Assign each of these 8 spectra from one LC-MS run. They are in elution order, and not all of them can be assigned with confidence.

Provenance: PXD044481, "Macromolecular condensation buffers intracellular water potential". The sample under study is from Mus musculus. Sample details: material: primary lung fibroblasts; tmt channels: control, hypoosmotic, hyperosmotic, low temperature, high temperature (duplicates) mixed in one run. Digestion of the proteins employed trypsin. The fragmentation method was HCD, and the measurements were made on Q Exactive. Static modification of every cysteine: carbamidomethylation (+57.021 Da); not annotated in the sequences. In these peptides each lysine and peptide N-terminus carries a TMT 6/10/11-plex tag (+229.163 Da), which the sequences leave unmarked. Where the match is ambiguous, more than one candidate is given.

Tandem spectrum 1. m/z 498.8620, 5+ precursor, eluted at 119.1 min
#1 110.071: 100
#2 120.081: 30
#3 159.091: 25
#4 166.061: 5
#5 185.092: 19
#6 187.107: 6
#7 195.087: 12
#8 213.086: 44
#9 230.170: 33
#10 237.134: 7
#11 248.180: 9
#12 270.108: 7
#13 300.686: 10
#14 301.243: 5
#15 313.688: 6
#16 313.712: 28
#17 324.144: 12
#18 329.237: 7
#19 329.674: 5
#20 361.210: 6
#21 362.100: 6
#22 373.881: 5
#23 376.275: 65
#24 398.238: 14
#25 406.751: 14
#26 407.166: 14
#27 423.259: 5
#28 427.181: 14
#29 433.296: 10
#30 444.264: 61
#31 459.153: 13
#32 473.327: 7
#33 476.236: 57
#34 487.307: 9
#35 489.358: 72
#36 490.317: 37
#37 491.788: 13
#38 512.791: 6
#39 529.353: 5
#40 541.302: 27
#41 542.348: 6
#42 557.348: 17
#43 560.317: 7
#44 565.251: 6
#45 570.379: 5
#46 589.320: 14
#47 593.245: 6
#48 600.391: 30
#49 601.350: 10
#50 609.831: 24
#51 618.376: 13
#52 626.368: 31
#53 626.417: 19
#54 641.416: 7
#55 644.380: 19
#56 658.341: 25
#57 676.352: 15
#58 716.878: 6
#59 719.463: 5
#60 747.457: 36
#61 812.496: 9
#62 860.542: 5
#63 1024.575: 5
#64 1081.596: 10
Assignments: 376.275: y1 +K, 489.358: y2 +L, 626.417: y3 +H, 313.712: y3++, 812.496: y4 +W, 406.751: y4++, 1024.575: y6 +PD, 512.791: y6++, 1081.596: y7 +G, 541.302: y7++, 609.831: y8++ +H, 716.878: y10++ +DV, 361.210: b1 +M, 476.236: b2 +D, 589.320: b3 +I, 676.352: b4 +S, 398.238: y4-NH3++, 658.341: b4-H2O, 185.092: int PD-CO, 195.087: int HG, 213.086: int PD, 237.134: int VH, 270.108: int GPD, 324.144: int WH, 407.166: int HGPD, 427.181: int PDVD, 110.071: imm H, 159.091: imm W, 230.170: tag ion
Best hit: MDISAPDVDVHGPDWHLK
ID confidence: low
Could also be: VDISAPDMDVHGPDWHLK (low)
The evidence is split between these peptides.

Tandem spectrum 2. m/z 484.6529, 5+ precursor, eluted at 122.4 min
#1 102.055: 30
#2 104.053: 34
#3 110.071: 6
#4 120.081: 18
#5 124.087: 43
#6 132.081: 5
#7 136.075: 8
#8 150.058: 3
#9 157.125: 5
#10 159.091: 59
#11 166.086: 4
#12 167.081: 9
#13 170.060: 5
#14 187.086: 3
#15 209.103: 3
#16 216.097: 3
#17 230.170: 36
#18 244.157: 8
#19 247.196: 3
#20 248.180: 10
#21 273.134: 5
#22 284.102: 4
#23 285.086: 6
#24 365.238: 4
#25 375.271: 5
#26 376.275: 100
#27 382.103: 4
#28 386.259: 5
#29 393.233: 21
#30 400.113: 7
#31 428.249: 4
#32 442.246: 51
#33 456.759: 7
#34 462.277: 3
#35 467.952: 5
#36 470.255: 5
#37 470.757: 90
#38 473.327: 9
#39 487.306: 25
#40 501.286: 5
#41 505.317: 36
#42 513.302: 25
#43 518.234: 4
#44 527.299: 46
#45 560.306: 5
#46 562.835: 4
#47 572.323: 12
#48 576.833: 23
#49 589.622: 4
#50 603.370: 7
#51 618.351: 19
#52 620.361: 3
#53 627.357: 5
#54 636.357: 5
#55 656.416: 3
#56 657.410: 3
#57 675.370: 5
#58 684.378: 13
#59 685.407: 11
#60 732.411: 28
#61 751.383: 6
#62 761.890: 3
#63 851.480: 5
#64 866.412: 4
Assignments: 376.275: y1 +K, 505.317: y2 +E, 636.357: y3 +M, 751.383: y4 +D, 866.412: y5 +D, 393.233: b1 +Y, 603.370: b3 +PI, 732.411: b4 +E, 576.833: b8++, 627.357: b9++ +T, 684.378: b10++ +N, 487.306: y2-H2O, 244.157: y2-H2O++, 618.351: y3-H2O, 518.234: y6-NH3++, 675.370: b10-H2O++, 365.238: a1, 216.097: int TN, 102.055: imm E, 104.053: imm M, 110.071: imm H, 136.075: imm Y, 159.091: imm W, 230.170: tag ion
Best hit: YPIEHGIITNWDDMEK
ID confidence: high
Could also be: none found
Mass error: -0.6 ppm
Backbone bonds with an ion: 11 of 15

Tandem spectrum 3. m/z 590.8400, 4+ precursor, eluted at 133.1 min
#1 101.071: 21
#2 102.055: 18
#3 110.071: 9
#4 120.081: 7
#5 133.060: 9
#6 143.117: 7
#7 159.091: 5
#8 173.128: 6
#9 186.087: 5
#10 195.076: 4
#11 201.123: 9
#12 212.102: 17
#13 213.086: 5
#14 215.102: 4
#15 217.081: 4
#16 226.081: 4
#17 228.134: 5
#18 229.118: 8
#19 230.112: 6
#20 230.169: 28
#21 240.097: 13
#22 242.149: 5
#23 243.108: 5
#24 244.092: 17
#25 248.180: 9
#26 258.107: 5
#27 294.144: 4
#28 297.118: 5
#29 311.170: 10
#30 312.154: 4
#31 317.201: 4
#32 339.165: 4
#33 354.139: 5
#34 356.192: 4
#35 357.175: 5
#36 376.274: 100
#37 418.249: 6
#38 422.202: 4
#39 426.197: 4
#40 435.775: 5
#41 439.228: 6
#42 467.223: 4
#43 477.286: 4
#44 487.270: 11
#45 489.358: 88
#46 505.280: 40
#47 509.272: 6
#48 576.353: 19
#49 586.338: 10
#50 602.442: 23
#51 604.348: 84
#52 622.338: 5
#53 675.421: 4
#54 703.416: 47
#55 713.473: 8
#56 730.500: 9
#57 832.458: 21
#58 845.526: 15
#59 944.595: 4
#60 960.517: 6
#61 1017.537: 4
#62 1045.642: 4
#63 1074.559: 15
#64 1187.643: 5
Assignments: 376.274: y1 +K, 489.358: y2 +I, 602.442: y3 +L, 730.500: y4 +Q, 845.526: y5 +D, 944.595: y6 +V, 1045.642: y7 +T, 317.201: b1 +S, 418.249: b2 +T, 505.280: b3 +S, 604.348: b4 +V, 703.416: b5 +V, 832.458: b6 +E, 960.517: b7 +Q, 1017.537: b8 +G, 1074.559: b9 +G, 1187.643: b10 +I, 713.473: y4-NH3, 487.270: b3-H2O, 477.286: a3, 576.353: a4, 675.421: a5, 586.338: parent-H2O++++, 173.128: int TV-CO, 186.087: int QG, 201.123: int TV, 212.102: int QT-H2O, 215.102: int VD, 228.134: int GGI, 229.118: int VE, 230.112: int QT, 240.097: int EQ-H2O, 242.149: int IQ, 243.108: int QGG, 244.092: int DQ, 258.107: int EQ, 339.165: int VEQ-H2O, 356.192: int QGGI, 357.175: int VEQ, 101.071: imm Q, 102.055: imm E, 230.169: tag ion
Best hit: STSVVEQGGIQTVDQLIK
ID confidence: high
Could also be: none found
Mass error: -2.3 ppm
Backbone bonds with an ion: 17 of 17
Species: Mus musculus

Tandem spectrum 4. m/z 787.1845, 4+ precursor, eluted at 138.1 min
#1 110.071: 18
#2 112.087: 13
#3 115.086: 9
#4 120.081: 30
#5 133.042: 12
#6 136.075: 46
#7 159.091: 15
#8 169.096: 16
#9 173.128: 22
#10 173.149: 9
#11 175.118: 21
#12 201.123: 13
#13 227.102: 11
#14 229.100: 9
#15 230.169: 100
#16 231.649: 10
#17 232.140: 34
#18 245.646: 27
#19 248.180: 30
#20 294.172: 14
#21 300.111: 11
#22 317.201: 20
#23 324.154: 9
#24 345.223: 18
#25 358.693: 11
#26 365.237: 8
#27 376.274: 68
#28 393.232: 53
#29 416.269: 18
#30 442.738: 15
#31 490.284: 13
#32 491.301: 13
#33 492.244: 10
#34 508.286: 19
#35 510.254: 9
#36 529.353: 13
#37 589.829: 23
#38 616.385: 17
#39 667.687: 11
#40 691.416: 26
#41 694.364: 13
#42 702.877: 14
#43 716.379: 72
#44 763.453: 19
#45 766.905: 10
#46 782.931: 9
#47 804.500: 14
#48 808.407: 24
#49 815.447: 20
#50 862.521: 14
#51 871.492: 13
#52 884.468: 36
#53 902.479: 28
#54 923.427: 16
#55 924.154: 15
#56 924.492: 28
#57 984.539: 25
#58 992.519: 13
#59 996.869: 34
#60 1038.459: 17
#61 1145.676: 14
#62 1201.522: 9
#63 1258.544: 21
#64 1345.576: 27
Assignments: 376.274: y1 +K, 491.301: y2 +D, 691.416: y4 +SL, 804.500: y5 +I, 1145.676: y8 +PML, 871.492: y14++, 984.539: y16++ +PE, 317.201: b1 +S, 416.269: b2 +V, 529.353: b3 +I, 616.385: b4 +S, 763.453: b5 +F, 862.521: b6 +V, 589.829: b8++ +CR, 702.877: b10++ +PE, 766.905: b12++ +AG, 667.687: b16+++, 924.154: b23+++, 694.364: b10-NH3++, 992.519: b16-NH3++, 782.931: parent-NH3++++, 112.087: imm R-NH3, 120.081: imm F, 133.042: imm C(cam), 230.169: tag ion, 924.492: b23+++ M+1
Best hit: SVISFVCRPEAGPTNRPMLISLDK
ID confidence: high
Could also be: none found
Mass error: -3.3 ppm
Backbone bonds with an ion: 14 of 23
Species: Mus musculus
Apparently also in the isolation window: YPPEVSISGYDDNWYLGR (3+), giving 175.118: y1, 232.140: y2, 345.223: y3, 490.284: b2, 508.286: y4, 716.379: b4, 808.407: y6, 815.447: b5, 902.479: b6, 1038.459: y8, 1201.522: y9, 1258.544: y10, 1345.576: y11

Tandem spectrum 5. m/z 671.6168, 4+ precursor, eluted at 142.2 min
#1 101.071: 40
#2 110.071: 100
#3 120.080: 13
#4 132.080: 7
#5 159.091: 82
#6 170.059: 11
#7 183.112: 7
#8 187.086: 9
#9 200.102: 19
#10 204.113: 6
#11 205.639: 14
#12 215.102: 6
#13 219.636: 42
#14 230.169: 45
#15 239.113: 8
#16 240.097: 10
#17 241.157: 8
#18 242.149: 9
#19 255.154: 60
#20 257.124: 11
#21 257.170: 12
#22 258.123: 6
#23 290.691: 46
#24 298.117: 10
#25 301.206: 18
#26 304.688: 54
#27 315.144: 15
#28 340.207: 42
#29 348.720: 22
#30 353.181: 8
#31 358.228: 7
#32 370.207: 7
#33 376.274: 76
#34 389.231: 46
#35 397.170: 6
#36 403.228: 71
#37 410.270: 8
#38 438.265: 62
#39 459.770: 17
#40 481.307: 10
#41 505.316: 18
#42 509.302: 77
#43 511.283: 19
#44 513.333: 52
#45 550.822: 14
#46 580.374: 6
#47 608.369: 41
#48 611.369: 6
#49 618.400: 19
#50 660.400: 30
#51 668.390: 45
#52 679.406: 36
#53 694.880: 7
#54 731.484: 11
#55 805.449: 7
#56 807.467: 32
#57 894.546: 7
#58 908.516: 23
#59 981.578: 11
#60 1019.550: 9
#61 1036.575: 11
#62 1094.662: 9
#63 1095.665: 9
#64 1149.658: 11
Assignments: 376.274: y1 +K, 513.333: y2 +H, 257.170: y2++, 660.400: y3 +F, 908.516: y5 +TF, 1036.575: y6 +Q, 1149.658: y7 +L, 301.206: b1 +A, 438.265: b2 +H, 219.636: b2++, 509.302: b3 +A, 255.154: b3++, 608.369: b4 +V, 304.688: b4++, 679.406: b5 +A, 340.207: b5++, 807.467: b6 +Q, 511.283: b8++ +VD, 1019.550: y6-NH3, 410.270: a2, 481.307: a3, 580.374: a4, 200.102: int AQ, 215.102: int VD, 242.149: int QL, 257.124: int QQ, 258.123: int AW, 315.144: int WQ, 370.207: int QQL, 101.071: imm Q, 110.071: imm H, 120.080: imm F, 159.091: imm W, 230.169: tag ion
Best hit: AHAVAQVDAWQQLQTFFHK
ID confidence: high
Could also be: none found
Mass error: -2.1 ppm
Backbone bonds with an ion: 13 of 18
Species: Mus musculus
Apparently also in the isolation window: GAPVGGHILSYLLEK (3+), giving 358.228: b2, 505.316: y2, 611.369: b5, 618.400: y3, 668.390: b6, 731.484: y4, 805.449: b7, 894.546: y5, 981.578: y6, 1094.662: y7

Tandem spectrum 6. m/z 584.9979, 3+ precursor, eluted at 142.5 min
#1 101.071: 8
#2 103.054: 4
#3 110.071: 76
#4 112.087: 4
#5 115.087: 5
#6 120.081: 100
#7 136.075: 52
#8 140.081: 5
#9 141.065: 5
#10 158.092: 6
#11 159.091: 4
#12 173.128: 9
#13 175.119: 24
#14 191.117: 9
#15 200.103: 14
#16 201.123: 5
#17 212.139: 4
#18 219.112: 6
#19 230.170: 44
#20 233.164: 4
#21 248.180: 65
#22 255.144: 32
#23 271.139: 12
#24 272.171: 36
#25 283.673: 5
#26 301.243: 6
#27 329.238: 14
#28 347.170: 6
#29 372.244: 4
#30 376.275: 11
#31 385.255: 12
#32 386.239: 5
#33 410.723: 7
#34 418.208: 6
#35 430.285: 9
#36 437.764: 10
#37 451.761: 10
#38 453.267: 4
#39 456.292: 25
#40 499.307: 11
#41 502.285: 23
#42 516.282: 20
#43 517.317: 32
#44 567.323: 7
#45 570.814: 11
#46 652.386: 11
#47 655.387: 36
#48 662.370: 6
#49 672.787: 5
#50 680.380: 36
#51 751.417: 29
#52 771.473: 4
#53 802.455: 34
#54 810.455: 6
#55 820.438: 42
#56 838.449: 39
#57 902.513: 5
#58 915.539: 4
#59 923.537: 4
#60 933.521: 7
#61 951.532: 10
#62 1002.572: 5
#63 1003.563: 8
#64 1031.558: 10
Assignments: 175.119: y1 +R, 272.171: y2 +P, 385.255: y3 +L, 456.292: y4 +A, 655.387: y6 +AQ, 802.455: y7 +F, 915.539: y8 +L, 1002.572: y9 +S, 329.238: b1 +V, 430.285: b2 +T, 517.317: b3 +S, 680.380: b4 +Y, 751.417: b5 +A, 838.449: b6 +S, 951.532: b7 +L, 158.092: y1-NH3, 255.144: y2-NH3, 567.323: y5-NH3, 499.307: b3-H2O, 662.370: b4-H2O, 820.438: b6-H2O, 933.521: b7-H2O, 301.243: a1, 652.386: a4, 810.455: a6, 923.537: a7, 173.128: int SL-CO, 191.117: int FA-CO, 200.103: int AQ, 201.123: int SL, 219.112: int FA, 271.139: int AQA, 347.170: int FAQ, 418.208: int FAQA, 101.071: imm Q, 112.087: imm R-NH3, 120.081: imm F, 136.075: imm Y, 230.170: tag ion
Best hit: VTSYASLFAQALPR
ID confidence: high
Could also be: none found
Mass error: -3.1 ppm
Backbone bonds with an ion: 12 of 13
Species: Mus musculus

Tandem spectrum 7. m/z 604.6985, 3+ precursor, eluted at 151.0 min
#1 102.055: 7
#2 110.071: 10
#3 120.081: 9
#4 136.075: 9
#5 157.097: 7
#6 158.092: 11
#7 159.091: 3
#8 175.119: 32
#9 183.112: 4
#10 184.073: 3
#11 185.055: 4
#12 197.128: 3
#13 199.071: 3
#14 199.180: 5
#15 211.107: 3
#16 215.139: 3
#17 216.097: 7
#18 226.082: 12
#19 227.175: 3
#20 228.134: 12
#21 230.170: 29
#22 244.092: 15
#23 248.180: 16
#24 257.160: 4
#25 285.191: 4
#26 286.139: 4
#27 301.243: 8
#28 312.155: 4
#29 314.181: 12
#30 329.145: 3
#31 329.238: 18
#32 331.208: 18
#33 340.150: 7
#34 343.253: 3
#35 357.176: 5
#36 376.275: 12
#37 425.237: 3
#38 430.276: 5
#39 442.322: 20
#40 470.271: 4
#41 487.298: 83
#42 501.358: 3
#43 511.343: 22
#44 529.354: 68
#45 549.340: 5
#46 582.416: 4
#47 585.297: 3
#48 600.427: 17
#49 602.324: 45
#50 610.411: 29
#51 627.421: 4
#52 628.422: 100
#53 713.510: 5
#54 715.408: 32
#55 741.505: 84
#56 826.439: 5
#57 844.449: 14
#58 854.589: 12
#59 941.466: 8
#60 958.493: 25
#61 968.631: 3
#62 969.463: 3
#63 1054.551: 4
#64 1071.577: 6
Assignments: 175.119: y1 +R, 331.208: y3 +GV, 430.276: y4 +V, 487.298: y5 +G, 602.324: y6 +D, 715.408: y7 +L, 844.449: y8 +E, 958.493: y9 +N, 1071.577: y10 +L, 329.238: b1 +V, 442.322: b2 +L, 529.354: b3 +S, 628.422: b4 +V, 741.505: b5 +L, 854.589: b6 +L, 968.631: b7 +N, 158.092: y1-NH3, 257.160: y2-NH3, 314.181: y3-NH3, 470.271: y5-NH3, 585.297: y6-NH3, 826.439: y8-H2O, 941.466: y9-NH3, 1054.551: y10-NH3, 511.343: b3-H2O, 610.411: b4-H2O, 301.243: a1, 501.358: a3, 600.427: a4, 713.510: a5, 157.097: int GV, 199.180: int LL-CO, 216.097: int NE-CO, 226.082: int NE-H2O, 227.175: int LL, 228.134: int LN, 244.092: int NE, 286.139: int LDG, 329.145: int DGVG, 357.176: int LNE, 102.055: imm E, 230.170: tag ion
Best hit: VLSVLLNELDGVGVR
ID confidence: high
Could also be: none found
Mass error: +1.0 ppm
Backbone bonds with an ion: 13 of 14
Species: Mus musculus

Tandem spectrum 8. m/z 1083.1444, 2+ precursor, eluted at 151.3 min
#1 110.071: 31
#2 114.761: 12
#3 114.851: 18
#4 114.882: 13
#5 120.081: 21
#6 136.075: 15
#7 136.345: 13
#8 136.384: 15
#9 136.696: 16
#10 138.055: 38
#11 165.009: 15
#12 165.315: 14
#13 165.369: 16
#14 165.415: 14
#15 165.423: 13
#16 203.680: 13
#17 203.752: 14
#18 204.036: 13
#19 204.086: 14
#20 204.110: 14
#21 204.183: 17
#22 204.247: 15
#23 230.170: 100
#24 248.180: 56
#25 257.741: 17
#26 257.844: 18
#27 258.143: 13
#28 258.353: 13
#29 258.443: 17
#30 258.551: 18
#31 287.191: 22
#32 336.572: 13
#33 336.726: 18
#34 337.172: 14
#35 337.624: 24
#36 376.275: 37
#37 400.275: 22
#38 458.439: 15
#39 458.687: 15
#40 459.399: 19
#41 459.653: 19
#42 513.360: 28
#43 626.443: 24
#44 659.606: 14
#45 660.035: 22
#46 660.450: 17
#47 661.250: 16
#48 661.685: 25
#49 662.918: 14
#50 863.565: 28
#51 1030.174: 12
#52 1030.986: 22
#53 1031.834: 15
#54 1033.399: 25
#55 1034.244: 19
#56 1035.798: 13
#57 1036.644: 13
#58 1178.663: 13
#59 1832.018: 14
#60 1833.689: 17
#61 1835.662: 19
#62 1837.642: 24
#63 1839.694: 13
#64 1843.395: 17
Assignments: 376.275: y1 +K, 863.565: y5, 1178.663: y8 +EAD, 287.191: b1 +G, 400.275: b2 +L, 513.360: b3 +L, 626.443: b4 +L, 120.081: imm F, 230.170: tag ion
Best hit: GLLLFVDEADAFLRK
ID confidence: fairly high
Could also be: none found
Mass error: +3.7 ppm
Backbone bonds with an ion: 7 of 14
Species: Mus musculus